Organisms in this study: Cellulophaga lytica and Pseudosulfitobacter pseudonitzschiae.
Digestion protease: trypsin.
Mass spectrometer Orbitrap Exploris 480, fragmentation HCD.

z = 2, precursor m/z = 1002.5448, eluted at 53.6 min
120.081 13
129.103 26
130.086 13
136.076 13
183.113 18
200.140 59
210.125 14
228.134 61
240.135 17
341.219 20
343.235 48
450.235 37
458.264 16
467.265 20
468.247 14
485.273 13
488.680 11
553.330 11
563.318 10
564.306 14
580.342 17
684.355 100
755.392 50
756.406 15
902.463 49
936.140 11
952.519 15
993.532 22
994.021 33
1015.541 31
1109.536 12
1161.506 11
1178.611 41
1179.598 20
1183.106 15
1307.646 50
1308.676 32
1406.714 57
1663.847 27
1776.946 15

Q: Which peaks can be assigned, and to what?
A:
343.24: y3
458.26: y4
684.36: y6
755.39: y7
902.46: y8
1015.54: y9
1178.61: y10
1307.65: y11
1406.71: y12
1663.85: y15
1776.95: y16
228.13: b2
341.22: b3
485.27: b5
129.10: y1-H2O
130.09: y1-NH3
210.13: b2-H2O
467.27: b5-H2O
468.25: b5-NH3
580.34: b6-H2O
200.14: a2
993.53: prec-H2O²⁺
994.02: prec-NH3²⁺
120.08: immonium F
136.08: immonium Y

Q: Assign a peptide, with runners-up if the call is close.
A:
1. QVIGSIVEYLFAPEDPVK, probability 0.99

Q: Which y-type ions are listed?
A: y3, y4, y6, y7, y8, y9, y10, y11, y12, y15 and y16.

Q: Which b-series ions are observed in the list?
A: b2, b3 and b5.

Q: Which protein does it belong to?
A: Mannitol 2-dehydrogenase (Celly_2885, F0RC38, Cellulophaga lytica), residues 100 to 117.

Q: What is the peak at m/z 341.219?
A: What appears at m/z 341.219 is b3, namely the first 3 residues (QVI), charge 1+.